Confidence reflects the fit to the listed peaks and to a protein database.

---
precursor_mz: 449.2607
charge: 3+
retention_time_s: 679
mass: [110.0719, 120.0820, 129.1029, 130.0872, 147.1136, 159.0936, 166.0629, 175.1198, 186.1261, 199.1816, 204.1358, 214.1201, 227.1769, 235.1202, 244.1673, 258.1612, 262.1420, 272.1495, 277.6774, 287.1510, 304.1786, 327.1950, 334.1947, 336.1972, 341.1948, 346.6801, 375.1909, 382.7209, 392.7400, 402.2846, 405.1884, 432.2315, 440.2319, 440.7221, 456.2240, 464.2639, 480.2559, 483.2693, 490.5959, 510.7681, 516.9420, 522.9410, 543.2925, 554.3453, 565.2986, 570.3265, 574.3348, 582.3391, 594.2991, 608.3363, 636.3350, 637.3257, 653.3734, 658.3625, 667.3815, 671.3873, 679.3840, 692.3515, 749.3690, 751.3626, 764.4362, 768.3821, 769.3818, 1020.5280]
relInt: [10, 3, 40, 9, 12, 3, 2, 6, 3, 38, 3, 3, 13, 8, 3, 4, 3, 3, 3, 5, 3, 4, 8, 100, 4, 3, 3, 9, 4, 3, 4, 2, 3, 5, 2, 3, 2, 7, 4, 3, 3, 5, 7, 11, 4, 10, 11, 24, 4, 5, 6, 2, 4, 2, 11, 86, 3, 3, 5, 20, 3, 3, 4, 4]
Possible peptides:
#1 SARPAVPPPGTAPK (0.90)
Molecular formula: C60H100N18O17; Theoretical neutral mass: 1344.7514 Da; Error: +6.6 ppm; Explained intensity: 26%; Protein match: Uncharacterized protein (C3Y92_03060, A0A4P6HIP5); Observed mass: 1344.760 Da; Order not fixed by the main ion series: S1-A5, P9-A12
Fragment annotation: 129.1029 y1-H2O; 582.3391 b6; 147.1136 y1; 554.3453 a6; 667.3815 y7; 570.3265 y6; 130.0872 y1-NH3; 382.7209 y8²⁺; 334.1947 y7²⁺; 483.2693 b5; 543.2925 b12-NH3²⁺; 244.1673 y2; 764.4362 y8
Probably co-isolated: TKPHVNVGTIGHVDHGK (4+), giving 204.1358 y2; 341.1948 y3; 456.2240 y4; 464.2639 b4; 692.3515 y6; 749.3690 y7; 1020.5280 y10

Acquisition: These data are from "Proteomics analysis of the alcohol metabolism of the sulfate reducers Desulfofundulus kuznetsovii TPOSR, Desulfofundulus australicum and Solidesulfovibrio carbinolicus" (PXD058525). Recorded for this sample: material: cells; genotype: wild type; treatment: electron donor: methanol; dose: 20 mM; medium: sulfate basal medium with cobalt and vitamin B12; time: mid-exponential phase. Digestion protease: trypsin. MS/MS on Orbitrap Exploris 480, fragmentation by HCD.